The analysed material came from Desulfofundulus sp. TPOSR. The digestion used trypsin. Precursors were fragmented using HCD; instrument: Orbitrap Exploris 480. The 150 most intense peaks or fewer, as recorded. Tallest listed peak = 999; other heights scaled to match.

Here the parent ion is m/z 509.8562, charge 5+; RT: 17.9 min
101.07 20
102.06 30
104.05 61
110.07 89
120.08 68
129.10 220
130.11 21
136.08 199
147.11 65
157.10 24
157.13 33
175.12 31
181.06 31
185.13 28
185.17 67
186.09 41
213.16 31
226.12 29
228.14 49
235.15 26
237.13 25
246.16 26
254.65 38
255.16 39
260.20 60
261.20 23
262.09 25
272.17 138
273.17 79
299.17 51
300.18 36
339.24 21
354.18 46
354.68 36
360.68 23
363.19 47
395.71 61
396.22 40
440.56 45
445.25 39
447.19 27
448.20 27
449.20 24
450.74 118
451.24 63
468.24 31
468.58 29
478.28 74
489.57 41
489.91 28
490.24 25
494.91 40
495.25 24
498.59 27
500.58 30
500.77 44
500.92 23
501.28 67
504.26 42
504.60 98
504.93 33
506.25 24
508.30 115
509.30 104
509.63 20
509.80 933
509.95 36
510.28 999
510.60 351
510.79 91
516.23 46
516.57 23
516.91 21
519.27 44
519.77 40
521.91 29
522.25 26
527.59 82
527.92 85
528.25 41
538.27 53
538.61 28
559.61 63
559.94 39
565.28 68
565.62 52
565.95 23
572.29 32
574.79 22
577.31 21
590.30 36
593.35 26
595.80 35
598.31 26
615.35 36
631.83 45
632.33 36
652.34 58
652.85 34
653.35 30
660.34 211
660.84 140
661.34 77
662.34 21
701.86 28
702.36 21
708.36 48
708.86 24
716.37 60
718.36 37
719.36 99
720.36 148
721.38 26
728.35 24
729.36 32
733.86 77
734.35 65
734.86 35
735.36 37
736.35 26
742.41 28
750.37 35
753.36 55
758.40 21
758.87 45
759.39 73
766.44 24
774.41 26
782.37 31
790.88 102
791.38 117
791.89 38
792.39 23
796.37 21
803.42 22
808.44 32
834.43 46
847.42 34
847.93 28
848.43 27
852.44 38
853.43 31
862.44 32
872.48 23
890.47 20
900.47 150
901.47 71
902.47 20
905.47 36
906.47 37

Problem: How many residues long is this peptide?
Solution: The peptide has 22 residues.

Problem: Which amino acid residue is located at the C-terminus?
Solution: That is arginine (R).

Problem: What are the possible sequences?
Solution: MKTQTYVLNM(ox)GPQHPSTHGVFR, 0.99

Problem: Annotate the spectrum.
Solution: 660.34 -> y12(2+), 136.08 -> immonium Y, 900.47 -> y8, 660.84 -> y12(2+) iso1, 450.74 -> y8(2+), 791.38 -> y14(2+) iso1, 790.88 -> y14(2+), 110.07 -> immonium H, 527.92 -> y14(3+) iso1, 527.59 -> y14(3+), 661.34 -> y12(2+) iso2, 733.86 -> y13(2+), 478.28 -> y4, 901.47 -> y8 iso1, 120.08 -> immonium F, 565.28 -> y15(3+), 734.35 -> y13(2+) iso1, 451.24 -> y8(2+) iso1, 104.05 -> immonium M, 753.36 -> b6, 565.62 -> y15(3+) iso1, 834.43 -> b7-H2O, 440.56 -> y12(3+), 631.83 -> y11(2+), 519.27 -> y9(2+), 489.57 -> y13(3+), 519.77 -> y9(2+) iso1, 852.44 -> b7, 791.89 -> y14(2+) iso2, 735.36 -> y13(2+) iso3, 590.30 -> b5, 615.35 -> y5, 632.33 -> y11(2+) iso1, 734.86 -> y13(2+) iso2, 847.42 -> y15(2+), 572.29 -> b5-H2O, 175.12 -> y1, 782.37 -> y14-NH3(2+), 847.93 -> y15(2+) iso1, 489.91 -> y13(3+) iso1, 848.43 -> y15(2+) iso2, 598.31 -> y16(3+), 490.24 -> y13(3+) iso2, 506.25 -> precursor-H2O(5+), 792.39 -> y14(2+) iso3, 565.95 -> y15(3+) iso2, 574.79 -> y10-NH3(2+), 803.42 -> y7, 101.07 -> immonium Q, 902.47 -> y8 iso2

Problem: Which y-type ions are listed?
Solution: y1, y4, y5, y7, y8, y9, y11, y12, y13, y14, y15 and y16.

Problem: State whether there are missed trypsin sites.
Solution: Cleavage did not occur after K2; the total is 1.